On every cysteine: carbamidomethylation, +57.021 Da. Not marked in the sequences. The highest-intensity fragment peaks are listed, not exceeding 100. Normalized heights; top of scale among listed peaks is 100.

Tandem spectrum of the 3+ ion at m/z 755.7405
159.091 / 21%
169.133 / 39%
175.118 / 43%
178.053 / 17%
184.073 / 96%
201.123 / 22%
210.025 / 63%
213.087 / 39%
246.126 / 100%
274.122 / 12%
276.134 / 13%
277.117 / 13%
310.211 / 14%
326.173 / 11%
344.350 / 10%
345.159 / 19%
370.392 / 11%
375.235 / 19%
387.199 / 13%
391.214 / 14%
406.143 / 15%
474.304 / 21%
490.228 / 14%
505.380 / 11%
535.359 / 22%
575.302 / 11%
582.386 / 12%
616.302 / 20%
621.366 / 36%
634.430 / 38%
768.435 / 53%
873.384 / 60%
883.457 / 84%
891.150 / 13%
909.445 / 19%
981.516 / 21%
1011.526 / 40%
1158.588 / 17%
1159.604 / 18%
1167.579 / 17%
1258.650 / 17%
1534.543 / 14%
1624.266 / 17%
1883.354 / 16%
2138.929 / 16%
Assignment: CIAEPKPLVVFQDFFVSLR
Confidence: firm, 99%
Precursor error: -1.4 ppm
Cleavage: one end was not made by the enzyme
Order not fixed by the main ion series: C1-I2, E4-V10, S17-L18
Peak annotations: 246.126 = a2 | 883.457 = y7 | 768.435 = y6 | 175.118 = y1 | 1011.526 = y8 | 634.430 = int PKPLVV | 621.366 = y5 | 535.359 = int PKPLV | 474.304 = y4 | 375.235 = y3 | 345.159 = b3 | 1158.588 = y9 | 490.228 = int VFQD | 310.211 = int PLV | 274.122 = b2

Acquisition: The sample material stems from Salmo salar. Sample conditions: material: blood plasma. Peptides were produced with trypsin as the protease. Instrument = Q Exactive.